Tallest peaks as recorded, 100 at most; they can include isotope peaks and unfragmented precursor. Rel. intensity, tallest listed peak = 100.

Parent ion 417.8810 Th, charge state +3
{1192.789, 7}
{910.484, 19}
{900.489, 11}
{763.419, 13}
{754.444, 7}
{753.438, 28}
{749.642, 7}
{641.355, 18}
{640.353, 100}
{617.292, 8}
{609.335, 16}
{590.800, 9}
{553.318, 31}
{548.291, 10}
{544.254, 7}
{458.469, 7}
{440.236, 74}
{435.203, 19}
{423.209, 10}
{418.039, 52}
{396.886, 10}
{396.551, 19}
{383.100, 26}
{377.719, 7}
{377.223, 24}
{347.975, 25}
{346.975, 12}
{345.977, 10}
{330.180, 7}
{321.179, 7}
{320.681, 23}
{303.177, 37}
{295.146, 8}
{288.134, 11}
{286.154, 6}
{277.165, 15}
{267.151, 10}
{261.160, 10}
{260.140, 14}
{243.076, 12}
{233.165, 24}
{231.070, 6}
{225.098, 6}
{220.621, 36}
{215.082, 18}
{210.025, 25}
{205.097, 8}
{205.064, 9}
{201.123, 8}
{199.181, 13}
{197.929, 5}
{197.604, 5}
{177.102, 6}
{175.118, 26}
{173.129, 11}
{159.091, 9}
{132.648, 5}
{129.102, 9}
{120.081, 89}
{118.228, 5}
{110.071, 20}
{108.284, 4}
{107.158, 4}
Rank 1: M(ox)GFFLSLHQR
Estimated confidence: 0.99
Calculated monoisotopic mass: 1250.6230 Da; Error: -1.5 ppm; Explained intensity: 66%; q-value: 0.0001; Protein's organism: Homo sapiens; Precursor neutral mass: 1250.621 Da; Residues the ladder does not order: M1-G2
Interpreted peaks: y1 = 175.118, y2 = 303.177, y3 = 440.236, y3^2+ = 220.621, y4 = 553.318, y4^2+ = 277.165, y5 = 640.353, y5^2+ = 320.681, y6 = 753.438, y6^2+ = 377.223, y7 = 900.489, b2 = 205.064, y2-NH3 = 286.154, y3-NH3 = 423.209, b3-CH4SO = 288.134, b4-CH4SO = 435.203, b5-CH4SO = 548.291, prec-CH4SO^3+ = 396.551, internal-LS-CO = 173.129, internal-GF-CO = 177.102, internal-LS = 201.123, internal-GF = 205.097, internal-FL-CO = 233.165, internal-FL = 261.160, internal-FF-CO = 267.151, internal-FF = 295.146, imm. H = 110.071, imm. F = 120.081, y5^2+ M+1 = 321.179, prec-CH4SO^3+ M+1 = 396.886, y5 M+1 = 641.355, y6 M+1 = 754.444

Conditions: The sample was obtained from Homo sapiens. Sample conditions: strain: HEK293T; material: cell lysate immunoprecipitate; genotype: Flag-DCLK1 overexpression; extract: co-immunoprecipitation. Protease: trypsin. Instrument = Q Exactive Plus; fragmentation = HCD.